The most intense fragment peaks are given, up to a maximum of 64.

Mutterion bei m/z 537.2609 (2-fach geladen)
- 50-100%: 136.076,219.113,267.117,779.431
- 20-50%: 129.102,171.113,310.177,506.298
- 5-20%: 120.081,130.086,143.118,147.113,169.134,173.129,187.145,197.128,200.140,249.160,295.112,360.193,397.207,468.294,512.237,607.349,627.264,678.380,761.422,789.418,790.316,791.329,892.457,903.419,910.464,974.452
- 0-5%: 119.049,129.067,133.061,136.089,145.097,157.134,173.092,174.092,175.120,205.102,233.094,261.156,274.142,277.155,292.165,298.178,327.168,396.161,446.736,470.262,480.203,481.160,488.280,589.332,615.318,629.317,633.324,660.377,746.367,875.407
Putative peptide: VALYN[Deamidated]DSYK
P(correct): 99%
Formula: C49H72N10O17
Calculated mass: 1072.5077 Da
Precursor error: -0.4 ppm
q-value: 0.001
Neutral mass: 1072.507 Da
Order taken from the database: L3-Y4
Interpreted peaks:
  136.076 immonium Y
  310.177 y2
  171.113 b2
  129.102 y1-H2O
  143.118 a2
  627.264 y5
  147.113 y1
  903.419 y7
  130.086 y1-NH3
  512.237 y4
  974.452 y8
  397.207 y3
  292.165 y2-H2O
  481.160 internal YN[Deamidated]DS

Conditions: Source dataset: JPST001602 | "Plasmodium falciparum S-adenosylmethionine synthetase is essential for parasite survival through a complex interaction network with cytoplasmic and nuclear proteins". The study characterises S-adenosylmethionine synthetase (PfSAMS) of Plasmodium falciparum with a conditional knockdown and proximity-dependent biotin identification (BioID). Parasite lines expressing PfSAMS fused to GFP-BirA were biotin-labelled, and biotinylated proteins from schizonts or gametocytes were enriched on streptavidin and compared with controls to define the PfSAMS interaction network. Sample details: organism: Plasmodium falciparum; strain: NF54; extract: streptavidin pull-down of biotinylated proteins; method: nanoLC-MS/MS Orbitrap Exploris 480 DDA positive mode. Proteins were cut into peptides with trypsin. Fragmentation was done with HCD.